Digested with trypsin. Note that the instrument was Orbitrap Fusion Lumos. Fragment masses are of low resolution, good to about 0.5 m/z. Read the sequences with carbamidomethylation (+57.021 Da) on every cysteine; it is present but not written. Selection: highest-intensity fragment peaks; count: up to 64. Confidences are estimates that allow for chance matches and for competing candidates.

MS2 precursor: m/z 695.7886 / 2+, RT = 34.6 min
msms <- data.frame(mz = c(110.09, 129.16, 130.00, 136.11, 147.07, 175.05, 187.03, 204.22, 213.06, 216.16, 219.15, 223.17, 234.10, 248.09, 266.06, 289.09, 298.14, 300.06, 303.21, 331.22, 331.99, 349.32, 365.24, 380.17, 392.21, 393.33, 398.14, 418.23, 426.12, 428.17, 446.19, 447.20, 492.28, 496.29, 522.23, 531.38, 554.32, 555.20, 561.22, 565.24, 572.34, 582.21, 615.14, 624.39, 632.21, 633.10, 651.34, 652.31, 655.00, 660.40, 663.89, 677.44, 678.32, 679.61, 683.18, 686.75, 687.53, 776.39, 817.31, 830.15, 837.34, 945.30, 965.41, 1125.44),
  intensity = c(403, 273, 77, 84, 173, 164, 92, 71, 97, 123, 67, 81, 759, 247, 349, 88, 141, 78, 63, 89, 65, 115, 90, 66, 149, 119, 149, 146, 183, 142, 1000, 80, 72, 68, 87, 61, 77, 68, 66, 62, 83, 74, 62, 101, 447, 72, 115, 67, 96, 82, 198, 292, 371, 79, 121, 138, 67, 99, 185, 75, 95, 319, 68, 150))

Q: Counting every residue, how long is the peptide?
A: 12 residues long.

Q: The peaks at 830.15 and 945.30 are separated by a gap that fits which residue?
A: The two peaks differ by 115.15; this matches aspartate (D), residue mass 115.03.

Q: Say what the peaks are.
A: 446.19 y(4), 234.10 y(2), 632.21 y(10)^2, 110.09 immonium H, 266.06 b(3), 945.30 b(8), 129.16 b(2) or y(1)-H2O, 248.09 b(3)-H2O, 426.12 b(4), 147.07 y(1), 1125.44 y(9), 398.14 a(4), 428.17 y(4)-H2O, 686.75 prec-H2O^2, 216.16 y(2)-H2O, 683.18 b(6), 837.34 y(7), 331.22 y(3)-H2O, 447.20 y(4) iso1, 830.15 b(7), 965.41 y(8), 561.22 y(5)

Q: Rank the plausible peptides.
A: GAHCQEFDPDSK
Reliability: secure